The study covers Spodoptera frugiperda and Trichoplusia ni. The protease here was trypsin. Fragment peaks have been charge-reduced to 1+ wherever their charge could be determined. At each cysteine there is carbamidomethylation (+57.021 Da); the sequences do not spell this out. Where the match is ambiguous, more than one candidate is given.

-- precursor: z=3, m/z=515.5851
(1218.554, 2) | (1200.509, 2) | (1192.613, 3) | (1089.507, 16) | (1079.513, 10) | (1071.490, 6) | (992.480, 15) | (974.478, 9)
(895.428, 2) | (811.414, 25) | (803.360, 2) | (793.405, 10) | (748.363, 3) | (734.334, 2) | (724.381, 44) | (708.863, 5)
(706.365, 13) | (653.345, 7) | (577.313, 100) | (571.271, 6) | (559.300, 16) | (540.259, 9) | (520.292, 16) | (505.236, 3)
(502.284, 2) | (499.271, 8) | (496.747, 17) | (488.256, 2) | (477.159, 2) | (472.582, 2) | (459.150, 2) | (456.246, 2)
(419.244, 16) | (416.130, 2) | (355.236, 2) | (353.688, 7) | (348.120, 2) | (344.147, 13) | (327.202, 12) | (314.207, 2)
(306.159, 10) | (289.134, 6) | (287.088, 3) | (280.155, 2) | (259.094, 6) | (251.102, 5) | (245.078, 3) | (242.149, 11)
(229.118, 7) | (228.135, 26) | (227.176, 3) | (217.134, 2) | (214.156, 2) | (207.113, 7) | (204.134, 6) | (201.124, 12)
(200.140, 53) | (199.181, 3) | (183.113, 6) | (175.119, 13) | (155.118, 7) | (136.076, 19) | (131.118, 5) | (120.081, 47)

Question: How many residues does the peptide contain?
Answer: Number of residues: 13.

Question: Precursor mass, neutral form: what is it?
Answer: Computed: 1543.733 Da. Method: (m/z − 1.00728) × 3.

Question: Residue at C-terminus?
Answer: That is arginine (R).

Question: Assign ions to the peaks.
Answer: y1 = 175.119; y2 = 306.159; y3 = 419.244; y4 = 520.292; y5 = 577.313; y6 = 724.381; y7 = 811.414; y8 = 974.478; y9 = 1089.507; y10 = 1218.554; b2 = 228.135; b3 = 327.202; b4 = 456.246; b5 = 571.271; b6 = 734.334; y2-NH3 = 289.134; y4-H2O = 502.284; y5-H2O = 559.300; y5-H2O^2+ = 280.155; y6-H2O = 706.365; y6-H2O^2+ = 353.688; y7-H2O = 793.405; y9-H2O = 1071.490; b7-H2O = 803.360; a2 = 200.140; int. VE-CO = 201.124; int. VE = 229.118; int. ED = 245.078; int. YS = 251.102; int. VED = 344.147; imm(F) = 120.081; imm(Y) = 136.076

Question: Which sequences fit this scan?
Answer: NIVEDYSFGTLMR
Confidence: firm, 99%

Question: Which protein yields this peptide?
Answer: Protein PBDC1 (LOC118276168, A0A2H1WUN4, Spodoptera frugiperda), residues 92 to 104; number of other genes with the same peptide: 1.

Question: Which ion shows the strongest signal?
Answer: That's y5 at m/z 577.313, in other words the last 5 residues (GTLMR), charge 1+.

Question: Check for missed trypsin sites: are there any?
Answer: No, none.